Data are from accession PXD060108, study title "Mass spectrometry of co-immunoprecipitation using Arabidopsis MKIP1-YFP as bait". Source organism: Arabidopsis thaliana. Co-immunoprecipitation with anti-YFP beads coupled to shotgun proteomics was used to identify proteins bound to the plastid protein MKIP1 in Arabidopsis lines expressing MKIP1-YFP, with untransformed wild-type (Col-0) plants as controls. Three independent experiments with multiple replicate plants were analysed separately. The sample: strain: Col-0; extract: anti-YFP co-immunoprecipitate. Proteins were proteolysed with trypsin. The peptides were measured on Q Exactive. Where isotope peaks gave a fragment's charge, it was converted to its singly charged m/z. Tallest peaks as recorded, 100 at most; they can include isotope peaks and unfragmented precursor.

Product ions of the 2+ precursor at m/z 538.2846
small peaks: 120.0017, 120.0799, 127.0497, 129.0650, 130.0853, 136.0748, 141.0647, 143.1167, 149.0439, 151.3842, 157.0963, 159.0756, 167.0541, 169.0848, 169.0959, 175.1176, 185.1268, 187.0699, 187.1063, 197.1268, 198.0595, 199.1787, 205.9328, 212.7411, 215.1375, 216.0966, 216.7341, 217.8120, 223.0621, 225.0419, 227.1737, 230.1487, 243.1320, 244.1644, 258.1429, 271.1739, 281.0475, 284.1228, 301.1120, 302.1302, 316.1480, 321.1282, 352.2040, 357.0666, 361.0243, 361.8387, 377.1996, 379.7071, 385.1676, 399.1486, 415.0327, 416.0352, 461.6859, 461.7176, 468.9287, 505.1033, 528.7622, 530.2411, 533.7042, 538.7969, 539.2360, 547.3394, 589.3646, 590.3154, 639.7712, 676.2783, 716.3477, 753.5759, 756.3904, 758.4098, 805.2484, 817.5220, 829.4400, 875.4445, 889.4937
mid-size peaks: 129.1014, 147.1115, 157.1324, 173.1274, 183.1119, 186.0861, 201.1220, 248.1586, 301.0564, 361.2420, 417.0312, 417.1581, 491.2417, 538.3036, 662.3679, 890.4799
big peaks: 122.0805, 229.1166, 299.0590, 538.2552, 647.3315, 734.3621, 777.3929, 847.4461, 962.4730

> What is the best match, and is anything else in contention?
IDISGVNTEK (confidence 0.99)

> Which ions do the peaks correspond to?
  734.3621 y7
  847.4461 y8
  962.4730 y9
  647.3315 y6
  229.1166 b2
  201.1220 a2
  491.2417 y4
  147.1115 y1
  129.1014 y1-H2O
  377.1996 y3
  716.3477 y7-H2O
  590.3154 y5
  258.1429 y2-H2O
  130.0853 y1-NH3
  829.4400 y8-H2O
  216.0966 internal-NT
  157.0963 internal-GV
  316.1480 internal-DIS